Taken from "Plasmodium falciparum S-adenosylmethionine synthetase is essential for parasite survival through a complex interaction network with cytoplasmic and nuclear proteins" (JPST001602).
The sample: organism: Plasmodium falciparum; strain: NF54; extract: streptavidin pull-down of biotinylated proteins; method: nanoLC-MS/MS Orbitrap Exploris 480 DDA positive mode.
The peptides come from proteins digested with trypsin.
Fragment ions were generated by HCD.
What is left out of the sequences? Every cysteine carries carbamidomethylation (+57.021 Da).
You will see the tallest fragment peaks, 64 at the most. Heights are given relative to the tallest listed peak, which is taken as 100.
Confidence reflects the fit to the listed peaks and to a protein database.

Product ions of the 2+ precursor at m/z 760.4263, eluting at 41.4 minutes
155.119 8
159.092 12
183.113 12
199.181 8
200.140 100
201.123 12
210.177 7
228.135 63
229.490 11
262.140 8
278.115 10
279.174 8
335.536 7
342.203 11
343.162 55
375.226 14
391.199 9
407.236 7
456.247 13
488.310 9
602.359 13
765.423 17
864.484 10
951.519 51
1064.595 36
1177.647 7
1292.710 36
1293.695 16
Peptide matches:
1. NIDIISVYNIIDK (99%)
Modified residues: none
Elemental formula: C69H114N16O22
Theoretical neutral mass: 1518.8294 Da
Error: +5.7 ppm
Intensity explained: 84%
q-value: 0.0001
Precursor neutral mass: 1518.838 Da
Order taken from the database: N1-I2, D12-K13
Interpreted peaks: 183.113 -> internal-IS-H2O; 200.140 -> a2; 201.123 -> internal-IS; 228.135 -> b2; 262.140 -> y2; 278.115 -> internal-YN; 342.203 -> internal-IDI; 343.162 -> b3; 375.226 -> y3; 391.199 -> internal-YNI; 456.247 -> b4; 488.310 -> y4; 602.359 -> y5; 765.423 -> y6; 864.484 -> y7; 951.519 -> y8; 1064.595 -> y9; 1292.710 -> y11